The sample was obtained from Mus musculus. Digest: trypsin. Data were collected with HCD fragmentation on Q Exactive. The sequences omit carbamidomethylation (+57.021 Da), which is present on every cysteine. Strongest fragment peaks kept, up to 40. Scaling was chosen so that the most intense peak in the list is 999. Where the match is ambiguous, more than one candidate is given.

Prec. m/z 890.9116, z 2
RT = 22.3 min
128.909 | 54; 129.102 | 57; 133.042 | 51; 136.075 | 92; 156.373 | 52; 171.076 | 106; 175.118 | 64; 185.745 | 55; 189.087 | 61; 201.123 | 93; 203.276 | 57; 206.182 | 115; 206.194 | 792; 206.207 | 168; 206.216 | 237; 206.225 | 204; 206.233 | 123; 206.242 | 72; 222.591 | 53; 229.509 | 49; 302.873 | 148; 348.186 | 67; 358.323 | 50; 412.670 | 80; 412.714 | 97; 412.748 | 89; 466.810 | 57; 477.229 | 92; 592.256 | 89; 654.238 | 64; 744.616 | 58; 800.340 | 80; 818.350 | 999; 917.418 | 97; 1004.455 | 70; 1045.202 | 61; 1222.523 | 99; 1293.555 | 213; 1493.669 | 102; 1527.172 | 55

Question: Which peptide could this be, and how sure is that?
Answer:
1. TSVSLAW[Dioxidation]SVPEDEGGSK: 0.90

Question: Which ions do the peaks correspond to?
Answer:
129.10  y1-H2O
171.08  b2-H2O
189.09  b2
348.19  y4
477.23  y5
592.26  y6
800.34  y8-H2O
818.35  y8
917.42  y9
1004.46  y10
1222.52  y11
1293.56  y12
1493.67  y14

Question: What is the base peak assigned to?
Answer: It is y8 at m/z 818.350: the last 8 residues (PEDEGGSK), charge 1+.